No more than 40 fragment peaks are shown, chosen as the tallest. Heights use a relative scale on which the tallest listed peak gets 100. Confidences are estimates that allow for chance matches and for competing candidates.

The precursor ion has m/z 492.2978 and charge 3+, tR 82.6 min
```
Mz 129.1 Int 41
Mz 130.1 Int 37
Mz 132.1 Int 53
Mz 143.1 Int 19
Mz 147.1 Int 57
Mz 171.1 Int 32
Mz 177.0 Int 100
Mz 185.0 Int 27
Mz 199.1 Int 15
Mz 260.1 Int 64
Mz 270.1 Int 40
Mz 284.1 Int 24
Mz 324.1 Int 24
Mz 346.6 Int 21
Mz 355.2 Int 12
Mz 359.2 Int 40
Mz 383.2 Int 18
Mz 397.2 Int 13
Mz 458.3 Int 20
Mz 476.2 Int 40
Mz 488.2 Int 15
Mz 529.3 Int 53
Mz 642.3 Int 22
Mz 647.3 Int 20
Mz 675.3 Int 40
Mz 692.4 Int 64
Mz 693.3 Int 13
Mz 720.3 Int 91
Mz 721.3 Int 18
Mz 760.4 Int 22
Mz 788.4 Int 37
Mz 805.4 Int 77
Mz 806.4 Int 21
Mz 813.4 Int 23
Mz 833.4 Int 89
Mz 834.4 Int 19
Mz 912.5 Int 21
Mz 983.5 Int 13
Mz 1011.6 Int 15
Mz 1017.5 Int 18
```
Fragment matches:
147.1 y1
260.1 y2
359.2 y3
458.3 y4
529.3 y5
642.3 y6
476.2 b3
720.3 b5
833.4 b6
1017.5 b8
129.1 y1-18
177.0 a1
721.3 b5 iso1
834.4 b6 iso1
Proposed peptides:
  [+57.0215]-FDRPFLIAVVLK	more likely than not

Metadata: The peptides result from digestion with trypsin. Precursor fragmentation: HCD. Fragment tolerance: 0.5 m/z.